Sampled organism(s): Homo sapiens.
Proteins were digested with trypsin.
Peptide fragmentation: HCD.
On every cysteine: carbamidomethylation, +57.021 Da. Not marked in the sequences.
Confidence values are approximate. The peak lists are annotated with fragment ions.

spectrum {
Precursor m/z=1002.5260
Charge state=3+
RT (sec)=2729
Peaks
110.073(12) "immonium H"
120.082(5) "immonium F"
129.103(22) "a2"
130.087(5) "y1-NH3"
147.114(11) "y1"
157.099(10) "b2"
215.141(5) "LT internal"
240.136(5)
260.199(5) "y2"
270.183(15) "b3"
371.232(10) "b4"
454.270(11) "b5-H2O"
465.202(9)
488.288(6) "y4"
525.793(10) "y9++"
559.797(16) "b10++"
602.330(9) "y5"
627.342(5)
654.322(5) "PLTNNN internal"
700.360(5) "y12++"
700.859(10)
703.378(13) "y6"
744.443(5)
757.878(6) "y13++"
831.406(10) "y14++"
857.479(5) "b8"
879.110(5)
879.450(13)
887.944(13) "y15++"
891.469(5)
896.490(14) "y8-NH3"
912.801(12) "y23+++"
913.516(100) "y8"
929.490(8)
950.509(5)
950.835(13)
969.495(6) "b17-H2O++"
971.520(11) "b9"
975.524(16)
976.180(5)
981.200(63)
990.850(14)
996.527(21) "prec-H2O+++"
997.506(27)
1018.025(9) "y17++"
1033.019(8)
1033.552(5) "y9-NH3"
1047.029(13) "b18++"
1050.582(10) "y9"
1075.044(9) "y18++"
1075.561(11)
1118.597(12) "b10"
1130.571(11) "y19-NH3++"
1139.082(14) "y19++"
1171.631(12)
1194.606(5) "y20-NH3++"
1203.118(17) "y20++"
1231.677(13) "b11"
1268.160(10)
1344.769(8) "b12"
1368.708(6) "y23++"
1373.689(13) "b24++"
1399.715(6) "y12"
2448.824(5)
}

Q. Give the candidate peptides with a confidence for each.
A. GVLTTEKQNFLLFDM(ox)TTHPLTNNNIK
Match confidence: very high, 99%